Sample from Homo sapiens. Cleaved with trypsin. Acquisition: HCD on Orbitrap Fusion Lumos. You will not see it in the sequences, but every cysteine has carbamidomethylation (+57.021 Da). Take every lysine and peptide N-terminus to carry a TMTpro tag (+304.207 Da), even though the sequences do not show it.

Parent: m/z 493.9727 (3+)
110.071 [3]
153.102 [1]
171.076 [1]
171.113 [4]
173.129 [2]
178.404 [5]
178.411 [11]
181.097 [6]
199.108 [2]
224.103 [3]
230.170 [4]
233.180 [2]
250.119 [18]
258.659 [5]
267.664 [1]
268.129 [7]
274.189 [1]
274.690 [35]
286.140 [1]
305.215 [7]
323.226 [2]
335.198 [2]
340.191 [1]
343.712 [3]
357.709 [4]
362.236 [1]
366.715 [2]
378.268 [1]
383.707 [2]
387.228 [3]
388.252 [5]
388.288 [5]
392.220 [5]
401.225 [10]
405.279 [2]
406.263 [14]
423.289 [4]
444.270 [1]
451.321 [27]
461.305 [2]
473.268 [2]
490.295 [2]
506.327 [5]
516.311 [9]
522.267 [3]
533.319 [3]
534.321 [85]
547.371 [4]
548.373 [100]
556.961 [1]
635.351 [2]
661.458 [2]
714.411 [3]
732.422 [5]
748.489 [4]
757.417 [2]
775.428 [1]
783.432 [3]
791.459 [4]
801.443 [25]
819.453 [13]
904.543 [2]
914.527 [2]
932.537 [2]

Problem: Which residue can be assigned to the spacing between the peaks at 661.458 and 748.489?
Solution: Difference 87.031, in line with serine (S) (residue mass 87.032).

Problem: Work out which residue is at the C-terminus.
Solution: K, that is, lysine.

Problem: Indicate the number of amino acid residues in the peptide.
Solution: A total of 8 residues.

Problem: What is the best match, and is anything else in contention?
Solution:
1) TQPTSLPK (confidence 99%)

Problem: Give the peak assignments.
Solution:
ion	m/z
y1	451.321
y2	548.373
y2^2	274.690
y3	661.458
y4	748.489
b1	406.263
b2	534.321
b4	732.422
b5	819.453
b6	932.537
b2-H2O	516.311
b4-H2O	714.411
b5-H2O	801.443
b6-H2O	914.527
a1	378.268
a2	506.327
a5	791.459
a6	904.543
int PT-CO	171.113
int PT-H2O	181.097
int PT	199.108
int PTS-H2O	268.129
int PTS	286.140
whole tag	305.215

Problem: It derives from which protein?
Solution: Microtubule-associated protein 4 (MAP4, P27816), residues 719 to 726.

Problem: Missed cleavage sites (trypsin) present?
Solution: No missed cleavages.